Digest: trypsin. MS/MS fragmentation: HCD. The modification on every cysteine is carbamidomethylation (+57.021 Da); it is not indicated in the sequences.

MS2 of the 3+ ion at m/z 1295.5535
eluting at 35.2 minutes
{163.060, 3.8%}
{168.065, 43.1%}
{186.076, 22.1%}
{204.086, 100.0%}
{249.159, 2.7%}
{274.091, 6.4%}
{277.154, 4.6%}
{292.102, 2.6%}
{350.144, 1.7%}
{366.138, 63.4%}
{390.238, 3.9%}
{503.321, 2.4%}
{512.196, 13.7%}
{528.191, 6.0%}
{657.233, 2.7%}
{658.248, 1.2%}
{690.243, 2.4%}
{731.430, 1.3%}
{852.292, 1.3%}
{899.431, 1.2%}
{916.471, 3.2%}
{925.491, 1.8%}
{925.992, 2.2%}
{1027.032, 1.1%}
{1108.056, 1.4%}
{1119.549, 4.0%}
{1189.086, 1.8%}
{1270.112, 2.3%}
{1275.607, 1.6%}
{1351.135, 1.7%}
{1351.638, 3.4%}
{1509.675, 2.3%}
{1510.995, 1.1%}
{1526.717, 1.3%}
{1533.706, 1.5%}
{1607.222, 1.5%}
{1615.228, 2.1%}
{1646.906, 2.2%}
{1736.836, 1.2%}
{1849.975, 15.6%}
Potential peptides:
1. YIIILDPAISGNETK carrying about 2238 Da of N-glycan of unsettled composition	90%
Fragment matches:
* 168.065 = HexNAc-2H2O oxonium
* 186.076 = HexNAc-H2O oxonium
* 204.086 = HexNAc oxonium
* 249.159 = a2
* 274.091 = NeuAc-H2O oxonium
* 277.154 = b2
* 292.102 = NeuAc oxonium
* 366.138 = HexHexNAc oxonium
* 390.238 = b3
* 503.321 = b4
* 528.191 = Hex2HexNAc oxonium
* 657.233 = HexHexNAcNeuAc oxonium
* 731.430 = b6
* 916.471 = y9
* 925.491 = Y1++
* 925.992 = Y1++ 13C
* 1027.032 = Y2++
* 1108.056 = Y3++
* 1189.086 = Y4++
* 1270.112 = Y5++
* 1646.906 = Y0
* 1849.975 = Y1